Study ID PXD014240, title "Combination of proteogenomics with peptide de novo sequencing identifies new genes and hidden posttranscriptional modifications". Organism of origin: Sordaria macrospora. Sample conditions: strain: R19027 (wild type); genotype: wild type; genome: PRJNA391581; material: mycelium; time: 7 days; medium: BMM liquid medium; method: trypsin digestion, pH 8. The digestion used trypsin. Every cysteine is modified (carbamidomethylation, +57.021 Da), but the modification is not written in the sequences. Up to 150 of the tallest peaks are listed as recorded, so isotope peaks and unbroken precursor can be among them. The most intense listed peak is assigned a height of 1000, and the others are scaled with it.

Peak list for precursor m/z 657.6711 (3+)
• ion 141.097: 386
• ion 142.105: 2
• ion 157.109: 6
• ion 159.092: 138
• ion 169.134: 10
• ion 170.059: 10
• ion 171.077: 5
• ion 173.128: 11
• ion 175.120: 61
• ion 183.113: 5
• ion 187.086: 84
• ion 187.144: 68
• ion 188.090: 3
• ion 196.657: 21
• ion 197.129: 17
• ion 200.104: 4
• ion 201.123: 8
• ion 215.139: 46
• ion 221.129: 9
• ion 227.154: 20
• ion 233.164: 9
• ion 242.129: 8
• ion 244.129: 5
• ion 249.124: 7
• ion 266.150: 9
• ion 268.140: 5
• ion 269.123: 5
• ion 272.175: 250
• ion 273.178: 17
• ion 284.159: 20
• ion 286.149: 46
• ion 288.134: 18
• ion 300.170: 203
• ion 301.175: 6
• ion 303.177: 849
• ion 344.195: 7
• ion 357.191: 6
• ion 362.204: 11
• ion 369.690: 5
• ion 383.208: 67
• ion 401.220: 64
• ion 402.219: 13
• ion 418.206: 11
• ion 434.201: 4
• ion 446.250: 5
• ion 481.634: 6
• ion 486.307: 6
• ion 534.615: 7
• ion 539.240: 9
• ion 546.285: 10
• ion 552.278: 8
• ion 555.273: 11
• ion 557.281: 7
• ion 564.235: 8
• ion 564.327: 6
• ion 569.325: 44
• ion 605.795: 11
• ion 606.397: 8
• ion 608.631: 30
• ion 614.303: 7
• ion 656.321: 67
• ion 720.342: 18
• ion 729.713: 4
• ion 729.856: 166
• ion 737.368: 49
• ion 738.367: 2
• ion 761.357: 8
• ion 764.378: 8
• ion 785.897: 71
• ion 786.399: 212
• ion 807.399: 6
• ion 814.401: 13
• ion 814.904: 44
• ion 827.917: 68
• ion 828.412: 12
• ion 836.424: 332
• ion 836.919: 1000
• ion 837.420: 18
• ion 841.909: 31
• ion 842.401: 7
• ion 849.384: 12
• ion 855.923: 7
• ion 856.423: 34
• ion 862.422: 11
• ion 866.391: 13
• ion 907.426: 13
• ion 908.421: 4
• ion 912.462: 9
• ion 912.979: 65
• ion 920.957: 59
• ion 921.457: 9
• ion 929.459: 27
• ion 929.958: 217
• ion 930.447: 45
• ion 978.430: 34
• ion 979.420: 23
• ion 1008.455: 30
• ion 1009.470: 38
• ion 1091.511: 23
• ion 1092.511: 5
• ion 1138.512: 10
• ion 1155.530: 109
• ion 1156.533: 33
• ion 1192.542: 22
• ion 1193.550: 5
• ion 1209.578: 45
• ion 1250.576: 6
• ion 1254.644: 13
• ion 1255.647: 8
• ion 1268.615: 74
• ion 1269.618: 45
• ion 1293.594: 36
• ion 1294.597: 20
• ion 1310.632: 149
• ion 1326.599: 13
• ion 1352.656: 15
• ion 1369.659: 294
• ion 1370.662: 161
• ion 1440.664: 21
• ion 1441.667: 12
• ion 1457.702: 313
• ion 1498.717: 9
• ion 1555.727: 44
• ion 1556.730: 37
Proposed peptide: IWTLFTTLEEYRDQR
Match confidence: firm, 99%
Modifications: none
Theoretical neutral mass: 1969.9898 Da
Mass error: +0.9 ppm
Share of listed intensity explained: 43%
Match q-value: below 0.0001
Source protein: FAD/NAD(P)-binding domain-containing protein (SMACR_05687, A0A8S8ZW16)
Residues: 169-183
Species: Sordaria macrospora
Precursor neutral mass: 1969.991 Da
Residues the ladder does not order: T7-E10, Y11-R12
Fragment matches: 175.120 [y1], 303.177 [y2], 418.206 [y3], 737.368 [y5], 1209.578 [y9], 1310.632 [y10], 1457.702 [y11], 785.897 [y12++], 836.424 [y13++], 929.459 [y14++], 300.170 [b2], 401.220 [b3], 157.109 [y1-H2O], 286.149 [y2-NH3], 557.281 [y4-NH3], 720.342 [y5-NH3], 849.384 [y6-NH3], 978.430 [y7-NH3], 1091.511 [y8-NH3], 1440.664 [y11-NH3], 383.208 [b3-H2O], 272.175 [a2], 187.144 [int TL-CO], 197.129 [int TL-H2O], 215.139 [int TL], 221.129 [int FT-CO], 249.124 [int FT], 288.134 [int WT], 344.195 [int TLF-H2O], 362.204 [int TLF], 159.092 [imm. W], 273.178 [a2 isotope], 301.175 [b2 isotope], 402.219 [b3 isotope], 738.367 [y5 isotope], 1092.511 [y8-NH3 isotope], 1441.667 [y11-NH3 isotope]